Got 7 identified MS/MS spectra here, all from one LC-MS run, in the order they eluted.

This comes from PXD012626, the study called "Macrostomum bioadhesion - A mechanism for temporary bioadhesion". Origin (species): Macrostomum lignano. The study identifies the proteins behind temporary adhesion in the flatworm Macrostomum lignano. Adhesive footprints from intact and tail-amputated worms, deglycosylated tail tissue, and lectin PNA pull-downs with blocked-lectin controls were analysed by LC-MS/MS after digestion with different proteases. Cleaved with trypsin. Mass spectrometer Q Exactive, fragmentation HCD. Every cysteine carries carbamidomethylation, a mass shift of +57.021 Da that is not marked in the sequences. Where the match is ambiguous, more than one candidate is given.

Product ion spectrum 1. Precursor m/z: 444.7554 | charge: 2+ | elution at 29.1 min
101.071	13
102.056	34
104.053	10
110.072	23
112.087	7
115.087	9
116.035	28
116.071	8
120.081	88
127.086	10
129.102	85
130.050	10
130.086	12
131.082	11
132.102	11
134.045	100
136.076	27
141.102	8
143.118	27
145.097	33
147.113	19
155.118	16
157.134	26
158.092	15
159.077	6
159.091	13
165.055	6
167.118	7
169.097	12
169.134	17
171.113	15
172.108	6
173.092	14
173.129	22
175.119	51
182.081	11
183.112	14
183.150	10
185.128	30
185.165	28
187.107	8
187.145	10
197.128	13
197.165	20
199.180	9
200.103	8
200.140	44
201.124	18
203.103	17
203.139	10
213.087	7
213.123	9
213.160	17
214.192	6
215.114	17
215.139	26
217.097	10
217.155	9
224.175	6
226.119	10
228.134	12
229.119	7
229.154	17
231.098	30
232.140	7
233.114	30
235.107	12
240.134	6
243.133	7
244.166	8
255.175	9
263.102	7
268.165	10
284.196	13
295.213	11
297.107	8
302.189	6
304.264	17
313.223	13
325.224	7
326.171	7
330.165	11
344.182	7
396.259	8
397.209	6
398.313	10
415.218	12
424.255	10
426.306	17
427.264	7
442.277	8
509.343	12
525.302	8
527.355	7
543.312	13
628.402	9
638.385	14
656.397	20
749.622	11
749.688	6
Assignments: 134.045 y1; 233.114 y2; 313.223 b3; 426.306 b4; 527.355 b5; 656.397 b6; 116.035 y1-H2O; 224.175 b2-H2O; 295.213 b3-H2O; 509.343 b5-H2O; 255.175 b5-H2O²⁺; 638.385 b6-H2O; 214.192 a2; 398.313 a4; 628.402 a6; 102.056 immonium E
Assignment: KLAITEVD, 0.98
Elemental formula: C39H69N9O14 | Calculated mass: 887.4964 Da | Peptide ends: one end was not made by the enzyme

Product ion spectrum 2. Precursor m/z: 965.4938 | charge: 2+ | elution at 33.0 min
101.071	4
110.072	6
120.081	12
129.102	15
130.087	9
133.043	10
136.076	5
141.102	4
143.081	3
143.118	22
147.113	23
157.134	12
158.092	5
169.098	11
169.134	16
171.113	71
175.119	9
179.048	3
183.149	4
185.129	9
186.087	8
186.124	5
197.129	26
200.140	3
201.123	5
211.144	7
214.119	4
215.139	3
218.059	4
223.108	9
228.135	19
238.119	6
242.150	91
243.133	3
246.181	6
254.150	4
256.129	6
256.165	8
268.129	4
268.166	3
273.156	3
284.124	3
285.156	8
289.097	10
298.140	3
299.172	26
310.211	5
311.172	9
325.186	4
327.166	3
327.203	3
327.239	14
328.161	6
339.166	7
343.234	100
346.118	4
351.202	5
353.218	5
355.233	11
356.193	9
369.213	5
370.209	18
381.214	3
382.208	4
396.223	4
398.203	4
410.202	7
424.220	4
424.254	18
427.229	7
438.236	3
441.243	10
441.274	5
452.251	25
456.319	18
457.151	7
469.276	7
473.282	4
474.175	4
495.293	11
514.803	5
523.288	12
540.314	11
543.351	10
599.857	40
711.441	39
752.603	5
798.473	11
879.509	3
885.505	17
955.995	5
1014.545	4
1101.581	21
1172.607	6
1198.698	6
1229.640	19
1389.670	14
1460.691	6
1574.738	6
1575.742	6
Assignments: 147.113 y1; 246.181 y2; 343.234 y3; 456.319 y4; 543.351 y5; 711.441 y7; 798.473 y8; 885.505 y9; 1014.545 y10; 1101.581 y11; 1172.607 y12; 1229.640 y13; 1389.670 y14; 1574.738 y16; 171.113 b2; 242.150 b3; 355.233 b4; 469.276 b5; 540.314 b6; 129.102 y1-H2O; 130.087 y1-NH3; 452.251 b5-NH3; 523.288 b6-NH3; 143.118 a2; 327.239 a4; 955.995 prec-H2O²⁺; 141.102 internal PA-CO; 143.081 internal AA; 157.134 internal AL-CO; 158.092 internal NA-CO; 169.098 internal PA; 169.134 internal PV-CO; 183.149 internal LP-CO; 185.129 internal AL; 186.087 internal NA; 197.129 internal PV; 200.140 internal LN-CO; 201.123 internal SL; 211.144 internal LP; 218.059 internal CG; 228.135 internal LN; 238.119 internal SPA-H2O; 256.129 internal SPA; 256.165 internal AAL; 289.097 internal ACG; 299.172 internal ALN; 310.211 internal LPV; 346.118 internal NAC; 369.213 internal PASL; 370.209 internal AALN; 133.043 immonium C(cam); 1575.742 y16 iso1
Assignment: VAALNACGASESSPASLPVK at M+1, 0.99
Elemental formula: C81H137N23O29S | Calculated mass: 1927.9673 Da

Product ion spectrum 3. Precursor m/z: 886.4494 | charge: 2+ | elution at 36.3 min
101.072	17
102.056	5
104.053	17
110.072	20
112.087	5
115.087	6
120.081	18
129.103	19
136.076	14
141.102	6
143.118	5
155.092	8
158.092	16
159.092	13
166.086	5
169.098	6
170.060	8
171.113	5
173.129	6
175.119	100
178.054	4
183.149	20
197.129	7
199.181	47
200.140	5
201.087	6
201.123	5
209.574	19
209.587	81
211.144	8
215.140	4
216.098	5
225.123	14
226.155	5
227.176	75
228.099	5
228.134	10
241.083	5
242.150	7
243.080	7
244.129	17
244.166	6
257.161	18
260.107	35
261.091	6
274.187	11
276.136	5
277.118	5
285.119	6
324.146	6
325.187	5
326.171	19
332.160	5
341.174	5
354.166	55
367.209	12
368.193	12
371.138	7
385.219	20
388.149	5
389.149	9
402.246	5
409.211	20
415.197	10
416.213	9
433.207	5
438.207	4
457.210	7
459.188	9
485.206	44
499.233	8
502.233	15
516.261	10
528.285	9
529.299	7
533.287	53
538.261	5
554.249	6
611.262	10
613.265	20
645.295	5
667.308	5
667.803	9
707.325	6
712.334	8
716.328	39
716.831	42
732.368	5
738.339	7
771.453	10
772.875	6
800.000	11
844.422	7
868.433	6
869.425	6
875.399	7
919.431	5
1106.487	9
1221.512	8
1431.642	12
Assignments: 175.119 y1; 538.261 y4; 667.308 y5; 738.339 y6; 875.399 y7; 1106.487 y10; 1221.512 y11; 611.262 y11²⁺; 667.803 y12²⁺; 1431.642 y13; 716.328 y13²⁺; 772.875 y14²⁺; 227.176 b2; 158.092 y1-NH3; 707.325 y13-H2O²⁺; 199.181 a2; 326.171 internal PLD; 102.056 immonium E; 110.072 immonium H; 112.087 immonium R-NH3; 136.076 immonium Y; 716.831 y13²⁺ iso1
Assignment: ILIPLDGSSHAEEAYR at M+1, 0.90
Elemental formula: C78H123N21O26 | Calculated mass: 1769.8948 Da

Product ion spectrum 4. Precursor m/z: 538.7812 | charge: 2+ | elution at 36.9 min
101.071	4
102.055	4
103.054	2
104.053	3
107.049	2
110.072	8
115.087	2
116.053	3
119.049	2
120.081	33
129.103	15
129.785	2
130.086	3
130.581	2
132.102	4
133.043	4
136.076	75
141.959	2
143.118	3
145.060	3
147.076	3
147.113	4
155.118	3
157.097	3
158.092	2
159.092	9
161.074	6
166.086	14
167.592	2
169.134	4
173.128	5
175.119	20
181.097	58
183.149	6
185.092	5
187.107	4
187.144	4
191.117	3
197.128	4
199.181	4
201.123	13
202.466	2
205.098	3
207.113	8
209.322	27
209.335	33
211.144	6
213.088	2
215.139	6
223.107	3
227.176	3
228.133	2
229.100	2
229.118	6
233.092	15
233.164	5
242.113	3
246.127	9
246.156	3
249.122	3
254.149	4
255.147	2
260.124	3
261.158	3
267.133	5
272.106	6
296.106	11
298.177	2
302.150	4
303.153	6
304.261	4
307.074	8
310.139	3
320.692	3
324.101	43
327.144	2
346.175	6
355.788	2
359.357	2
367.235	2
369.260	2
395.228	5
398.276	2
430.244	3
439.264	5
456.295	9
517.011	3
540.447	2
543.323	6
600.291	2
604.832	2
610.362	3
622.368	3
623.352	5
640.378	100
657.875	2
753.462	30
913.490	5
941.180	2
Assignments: 175.119 y1; 246.156 y2; 456.295 y4; 543.323 y5; 640.378 y6; 320.692 y6²⁺; 753.462 y7; 913.490 y8; 324.101 b2; 158.092 y1-NH3; 439.264 y4-NH3; 622.368 y6-H2O; 623.352 y6-NH3; 296.106 a2; 298.177 internal LPS; 395.228 internal LPSP; 133.043 immonium C(cam); 136.076 immonium Y
Assignment: YCLPSPLAR, 0.99
Elemental formula: C48H77N13O13S | Calculated mass: 1075.5485 Da | Peptide ends: one end was not made by the enzyme

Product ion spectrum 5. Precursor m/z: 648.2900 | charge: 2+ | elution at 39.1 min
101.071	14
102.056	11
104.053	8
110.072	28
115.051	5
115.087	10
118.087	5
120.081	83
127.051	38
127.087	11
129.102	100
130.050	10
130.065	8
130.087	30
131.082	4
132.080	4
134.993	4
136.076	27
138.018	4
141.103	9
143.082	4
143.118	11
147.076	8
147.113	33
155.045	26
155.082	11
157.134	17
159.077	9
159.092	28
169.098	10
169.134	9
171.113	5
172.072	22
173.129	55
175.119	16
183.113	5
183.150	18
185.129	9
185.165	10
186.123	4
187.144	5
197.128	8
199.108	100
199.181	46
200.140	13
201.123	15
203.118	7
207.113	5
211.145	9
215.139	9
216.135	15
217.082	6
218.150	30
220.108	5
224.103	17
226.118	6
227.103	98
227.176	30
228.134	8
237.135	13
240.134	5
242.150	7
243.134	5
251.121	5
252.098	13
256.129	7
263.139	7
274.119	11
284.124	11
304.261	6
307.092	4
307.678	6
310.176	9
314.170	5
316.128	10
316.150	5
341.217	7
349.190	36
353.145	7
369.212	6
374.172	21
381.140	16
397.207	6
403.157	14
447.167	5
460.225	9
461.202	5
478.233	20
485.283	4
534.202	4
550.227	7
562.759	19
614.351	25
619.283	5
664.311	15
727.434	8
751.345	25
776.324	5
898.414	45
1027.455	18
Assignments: 147.113 y1; 218.150 y2; 349.190 y3; 478.233 y4; 664.311 y5; 751.345 y6; 898.414 y7; 1027.455 y8; 562.759 y9²⁺; 172.072 b2; 129.102 y1-H2O; 130.087 y1-NH3; 200.140 y2-H2O; 201.123 y2-NH3; 460.225 y4-H2O; 461.202 y4-NH3; 155.045 b2-NH3; 252.098 b3-NH3; 381.140 b4-NH3; 374.172 internal PEF; 447.167 internal WEM; 534.202 internal SWEM; 550.227 internal EFSW; 776.324 internal PEFSWE; 102.056 immonium E; 104.053 immonium M; 120.081 immonium F; 159.092 immonium W
Assignment: GNPEFSWEMAK, 0.99
Elemental formula: C58H82N14O18S | Calculated mass: 1294.5652 Da | Peptide ends: one end was not made by the enzyme

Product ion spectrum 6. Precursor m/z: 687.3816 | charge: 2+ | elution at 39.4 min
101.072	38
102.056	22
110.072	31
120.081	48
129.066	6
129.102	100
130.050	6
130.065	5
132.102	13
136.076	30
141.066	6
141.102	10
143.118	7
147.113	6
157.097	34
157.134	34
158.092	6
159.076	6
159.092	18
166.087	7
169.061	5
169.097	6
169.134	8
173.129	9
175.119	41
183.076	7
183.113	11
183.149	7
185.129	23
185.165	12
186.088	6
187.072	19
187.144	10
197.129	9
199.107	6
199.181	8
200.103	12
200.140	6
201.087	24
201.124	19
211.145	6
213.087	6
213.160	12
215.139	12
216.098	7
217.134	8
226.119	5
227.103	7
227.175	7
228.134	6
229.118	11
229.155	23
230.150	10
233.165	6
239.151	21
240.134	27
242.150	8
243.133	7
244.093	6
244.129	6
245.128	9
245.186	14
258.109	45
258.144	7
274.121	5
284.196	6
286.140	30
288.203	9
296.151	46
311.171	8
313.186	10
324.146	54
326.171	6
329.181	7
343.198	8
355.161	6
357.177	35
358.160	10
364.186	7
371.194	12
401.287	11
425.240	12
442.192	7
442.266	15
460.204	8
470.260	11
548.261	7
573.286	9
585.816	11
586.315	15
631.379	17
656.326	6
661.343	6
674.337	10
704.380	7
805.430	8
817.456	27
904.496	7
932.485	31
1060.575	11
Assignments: 175.119 y1; 288.203 y2; 401.287 y3; 631.379 y5; 817.456 y6; 932.485 y7; 1060.575 y8; 185.129 b2; 313.186 b3; 158.092 y1-NH3; 585.816 y9-H2O²⁺; 586.315 y9-NH3²⁺; 157.134 a2; 101.072 immonium Q; 102.056 immonium E; 159.092 immonium W
Assignment: LAQKDWTEILR at M+1, 0.99
Elemental formula: C62H101N17O18 | Calculated mass: 1371.7510 Da

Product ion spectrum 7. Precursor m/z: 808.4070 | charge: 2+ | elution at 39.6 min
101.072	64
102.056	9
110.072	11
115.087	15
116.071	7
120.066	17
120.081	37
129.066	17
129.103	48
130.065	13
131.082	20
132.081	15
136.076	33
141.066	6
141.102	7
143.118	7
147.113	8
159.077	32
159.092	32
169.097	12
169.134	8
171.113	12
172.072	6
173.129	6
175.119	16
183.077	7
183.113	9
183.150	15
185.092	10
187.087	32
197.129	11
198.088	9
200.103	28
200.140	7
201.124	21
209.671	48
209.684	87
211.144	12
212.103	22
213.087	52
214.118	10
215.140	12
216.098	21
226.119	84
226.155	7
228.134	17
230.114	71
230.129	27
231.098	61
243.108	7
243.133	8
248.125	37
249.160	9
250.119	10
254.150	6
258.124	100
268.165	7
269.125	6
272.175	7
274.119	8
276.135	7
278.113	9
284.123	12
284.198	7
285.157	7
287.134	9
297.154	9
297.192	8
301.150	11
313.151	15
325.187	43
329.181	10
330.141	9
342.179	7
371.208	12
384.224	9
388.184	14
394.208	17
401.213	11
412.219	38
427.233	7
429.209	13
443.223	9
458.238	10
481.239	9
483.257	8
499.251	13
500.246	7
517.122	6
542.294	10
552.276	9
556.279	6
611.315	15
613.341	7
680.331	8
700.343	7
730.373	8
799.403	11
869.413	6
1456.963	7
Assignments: 120.066 y1; 248.125 y2; 730.373 y7; 258.124 b2; 371.208 b3; 458.238 b4; 700.343 b6; 799.403 b7; 102.056 y1-H2O; 230.114 y2-H2O; 231.098 y2-NH3; 301.150 y3-H2O; 388.184 y4-H2O; 869.413 b8-NH3; 230.129 a2; 269.125 internal SAQ-H2O; 287.134 internal SAQ; 313.151 internal SPQ; 325.187 internal PQV; 329.181 internal LSQ; 330.141 internal SQN; 342.179 internal QNV; 412.219 internal VSPQ; 429.209 internal SQNV; 443.223 internal LSQN; 483.257 internal PQVSA; 611.315 internal PQVSAQ; 101.072 immonium Q; 159.092 immonium W
Assignment: AWLSQNVSPQVSAQT, 0.99
Elemental formula: C70H110N20O24 | Calculated mass: 1614.8002 Da | Peptide ends: one end was not made by the enzyme